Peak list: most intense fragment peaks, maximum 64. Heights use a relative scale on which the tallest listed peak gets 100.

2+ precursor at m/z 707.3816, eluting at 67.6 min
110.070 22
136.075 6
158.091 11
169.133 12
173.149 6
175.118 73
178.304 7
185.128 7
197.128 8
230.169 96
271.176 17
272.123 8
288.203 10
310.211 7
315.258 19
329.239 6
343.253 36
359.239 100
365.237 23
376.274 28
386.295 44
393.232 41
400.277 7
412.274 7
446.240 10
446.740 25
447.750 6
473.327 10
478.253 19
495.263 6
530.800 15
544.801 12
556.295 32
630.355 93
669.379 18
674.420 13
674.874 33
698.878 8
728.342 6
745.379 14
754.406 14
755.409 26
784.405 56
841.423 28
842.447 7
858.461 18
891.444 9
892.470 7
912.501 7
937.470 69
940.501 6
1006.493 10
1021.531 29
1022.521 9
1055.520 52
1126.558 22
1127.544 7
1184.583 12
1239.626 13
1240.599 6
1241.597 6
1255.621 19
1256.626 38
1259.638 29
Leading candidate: (+229.16)-YYLN(+0.98)GVDALR
Match confidence: near certain, 99%
Chemical formula: C62[13C]4H101N14[15N]O19
Calculated mass: 1412.7503 Da
Error: -1.1 ppm
Intensity explained: 55%
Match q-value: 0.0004
Precursor neutral mass: 1412.749 Da
Residues the ladder does not order: none
Fragment ions:
136.075	Imm-Y
158.091	y1-NH3
175.118	y1
185.128	int AL
230.169	intact tag
271.176	y2-NH3
272.123	int N(+0.98)GV
288.203	y2
359.239	y3
365.237	a1
393.232	b1
556.295	b2
630.355	y6
669.379	b3
745.379	y7
784.405	b4
841.423	b5
858.461	y8
912.501	a6
940.501	b6
1021.531	y9
1055.520	b7
1126.558	b8
1239.626	b9

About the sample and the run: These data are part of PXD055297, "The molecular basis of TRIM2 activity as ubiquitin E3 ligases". The study covers Homo sapiens and Mus musculus. The sample: method: TMT isobaric labelling, high pH reversed-phase fractionation, nanoLC-MS/MS DDA; fraction: fraction 11. Proteolysis was carried out with trypsin. How were the ions fragmented? By HCD.